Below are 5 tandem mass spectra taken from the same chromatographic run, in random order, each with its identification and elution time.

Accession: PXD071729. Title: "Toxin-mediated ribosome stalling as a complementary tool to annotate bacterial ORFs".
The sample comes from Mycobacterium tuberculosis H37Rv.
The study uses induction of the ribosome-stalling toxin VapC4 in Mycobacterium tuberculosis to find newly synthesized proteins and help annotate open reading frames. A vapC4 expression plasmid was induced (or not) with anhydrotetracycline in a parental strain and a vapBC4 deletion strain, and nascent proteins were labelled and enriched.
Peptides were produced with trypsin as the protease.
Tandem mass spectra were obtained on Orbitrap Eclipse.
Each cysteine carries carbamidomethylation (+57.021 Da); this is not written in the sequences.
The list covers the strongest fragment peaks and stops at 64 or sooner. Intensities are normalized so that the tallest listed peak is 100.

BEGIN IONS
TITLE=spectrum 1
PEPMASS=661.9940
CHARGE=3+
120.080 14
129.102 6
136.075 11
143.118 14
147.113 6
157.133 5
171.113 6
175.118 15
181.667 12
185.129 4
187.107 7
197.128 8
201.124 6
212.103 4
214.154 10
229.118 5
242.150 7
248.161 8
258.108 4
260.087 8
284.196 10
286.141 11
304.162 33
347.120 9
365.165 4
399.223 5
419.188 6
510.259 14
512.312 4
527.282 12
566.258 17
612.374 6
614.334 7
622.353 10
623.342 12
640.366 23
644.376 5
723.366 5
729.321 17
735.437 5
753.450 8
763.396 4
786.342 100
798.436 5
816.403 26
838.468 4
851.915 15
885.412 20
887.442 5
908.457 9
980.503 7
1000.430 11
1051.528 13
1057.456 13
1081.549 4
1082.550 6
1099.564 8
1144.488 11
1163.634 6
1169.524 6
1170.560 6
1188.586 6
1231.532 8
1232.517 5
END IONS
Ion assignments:
y1 +R 175.118
y2 +E 304.162
y3 +D 419.188
y4 +F 566.258
y5 +Y 729.321
y5++ 365.165
y6 +G 786.342
y7 +V 885.412
y8 +D 1000.430
y9 +G 1057.456
y10 +S 1144.488
y11 +S 1231.532
b2 +QI 242.150
b5 +IDG 527.282
b6 +L 640.366
b7 +L 753.450
b11 1099.564
b5-NH3 510.259
b6-H2O 622.353
b6-NH3 623.342
b7-H2O 735.437
b11-H2O 1081.549
a2 214.154
a6 612.374
LS internal 201.124
ID internal 229.118
SGD internal 260.087
IDG internal 286.141
SSGD internal 347.120
IIDG internal 399.223
imm. F 120.080
imm. Y 136.075
b11-H2O M+1 1082.550
Best hit: QIIDGLLSSGDVGYFDER
Confidence: firm
Likely interfering peptide: GLLAGESGIHALEDEFVTK, charge 3, m/z 662.68; its peaks: y1 147.113, b2 171.113, y2 248.161, b3 284.196, b9 798.436, y9 1051.528, y10 1188.586
Eluted at 101.3 min

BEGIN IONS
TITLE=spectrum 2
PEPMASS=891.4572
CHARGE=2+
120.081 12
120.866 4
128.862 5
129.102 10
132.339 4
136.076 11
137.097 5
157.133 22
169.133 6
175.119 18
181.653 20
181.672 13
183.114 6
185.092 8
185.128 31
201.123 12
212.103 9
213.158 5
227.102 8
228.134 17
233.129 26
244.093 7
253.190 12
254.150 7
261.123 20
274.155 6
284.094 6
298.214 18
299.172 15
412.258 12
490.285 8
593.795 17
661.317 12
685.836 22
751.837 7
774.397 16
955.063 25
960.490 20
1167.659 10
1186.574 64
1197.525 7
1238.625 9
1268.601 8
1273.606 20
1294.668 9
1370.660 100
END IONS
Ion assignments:
y1 +R 175.119
y5 661.317
y6 +I 774.397
y7 +W 960.490
y9 +PE 1186.574
y9++ 593.795
y10 +S 1273.606
y11 +P 1370.660
y11++ 685.836
b2 +IA 185.128
b3 +L 298.214
b4 +N 412.258
a2 157.133
PS internal 185.092
NP internal 212.103
PE internal 227.102
LN internal 228.134
ALN internal 299.172
Best hit: IALNPSPEWIEELDR
Confidence: firm
Eluted at 103.8 min

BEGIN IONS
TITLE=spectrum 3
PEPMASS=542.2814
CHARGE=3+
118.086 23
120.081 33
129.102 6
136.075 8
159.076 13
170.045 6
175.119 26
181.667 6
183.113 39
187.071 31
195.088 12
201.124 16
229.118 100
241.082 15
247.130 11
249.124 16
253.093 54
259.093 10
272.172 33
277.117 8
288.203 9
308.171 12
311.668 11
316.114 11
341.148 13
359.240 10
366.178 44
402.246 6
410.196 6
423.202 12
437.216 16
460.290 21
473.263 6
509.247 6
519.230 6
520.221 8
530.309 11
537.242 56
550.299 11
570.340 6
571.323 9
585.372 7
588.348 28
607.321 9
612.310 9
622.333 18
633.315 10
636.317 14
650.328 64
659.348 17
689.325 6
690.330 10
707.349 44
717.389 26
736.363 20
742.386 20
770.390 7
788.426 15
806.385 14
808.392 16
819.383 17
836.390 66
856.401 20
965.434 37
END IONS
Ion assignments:
y1 +R 175.119
y2 +I 288.203
y3 +A 359.240
y4 +T 460.290
y5 +Q 588.348
y6 +E 717.389
y7 +A 788.426
b2 +GH 195.088
b3 +I 308.171
b4 +E 437.216
b5 +L 550.299
b6 +G 607.321
b7 +E 736.363
y5-H2O 570.340
y5-NH3 571.323
y12-H2O++ 650.328
Best hit: GHIELGETAEQTAIR
Confidence: firm
Likely interfering peptide: DHIGNIGEEV, charge 2, m/z 541.76; its peaks: y1 118.086, y2 247.130, b2 253.093, b3 366.178, b4 423.202, b5 537.242, b7 707.349, b8 836.390, b9 965.434
Eluted at 60.2 min

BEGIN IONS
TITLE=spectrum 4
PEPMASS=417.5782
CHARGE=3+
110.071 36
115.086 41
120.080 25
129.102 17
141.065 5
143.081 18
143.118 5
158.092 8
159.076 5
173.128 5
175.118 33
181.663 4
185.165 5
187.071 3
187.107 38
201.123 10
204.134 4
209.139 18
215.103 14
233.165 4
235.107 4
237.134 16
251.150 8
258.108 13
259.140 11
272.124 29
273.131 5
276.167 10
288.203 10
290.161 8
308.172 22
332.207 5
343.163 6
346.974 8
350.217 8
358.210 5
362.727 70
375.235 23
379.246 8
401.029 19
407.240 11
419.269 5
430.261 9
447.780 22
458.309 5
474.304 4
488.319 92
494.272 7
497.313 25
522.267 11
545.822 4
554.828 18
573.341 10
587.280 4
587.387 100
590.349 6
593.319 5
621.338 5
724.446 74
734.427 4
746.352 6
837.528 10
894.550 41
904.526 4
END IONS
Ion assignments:
y1 +R 175.118
y2 +T 276.167
y3 +V 375.235
y4 +I 488.319
y5 +V 587.387
y6 +H 724.446
y6++ 362.727
y7 +L 837.528
y7++ 419.269
y8 +G 894.550
y8++ 447.780
y9++ +V 497.313
y10++ +D 554.828
y11++ +A 590.349
b2 +AA 143.081
b3 +D 258.108
y1-NH3 158.092
y2-NH3 259.140
y3-NH3 358.210
y10-H2O++ 545.822
a2 115.086
AD-CO internal 159.076
VT-CO internal 173.128
AD internal 187.071
DV-CO internal 187.107
VT internal 201.123
HV-CO internal 209.139
DV internal 215.103
HV internal 237.134
LH internal 251.150
DVG internal 272.124
GLH internal 308.172
ADVG internal 343.163
LHV internal 350.217
VGLH internal 407.240
imm. H 110.071
Best hit: AADVGLHVIVTR
Confidence: firm
Eluted at 64.9 min

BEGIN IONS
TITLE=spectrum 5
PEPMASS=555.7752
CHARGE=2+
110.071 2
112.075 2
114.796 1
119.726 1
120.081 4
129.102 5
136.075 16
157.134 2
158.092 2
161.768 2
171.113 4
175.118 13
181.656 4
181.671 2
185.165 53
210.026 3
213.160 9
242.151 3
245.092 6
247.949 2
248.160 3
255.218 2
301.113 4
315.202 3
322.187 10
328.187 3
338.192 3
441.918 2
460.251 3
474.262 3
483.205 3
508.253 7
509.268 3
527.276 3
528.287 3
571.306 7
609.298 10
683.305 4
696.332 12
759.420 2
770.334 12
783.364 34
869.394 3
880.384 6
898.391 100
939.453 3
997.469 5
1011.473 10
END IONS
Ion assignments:
y1 +R 175.118
y2 +F 322.187
y4 +GE 508.253
y5 +T 609.298
y6 +S 696.332
y7 +S 783.364
y8 +D 898.391
y9 +I 1011.473
b2 +VI 213.160
b3 +D 328.187
y1-NH3 158.092
y8-H2O 880.384
a2 185.165
imm. F 120.081
Best hit: VIDSSTGEFR
Confidence: firm
Eluted at 44.6 min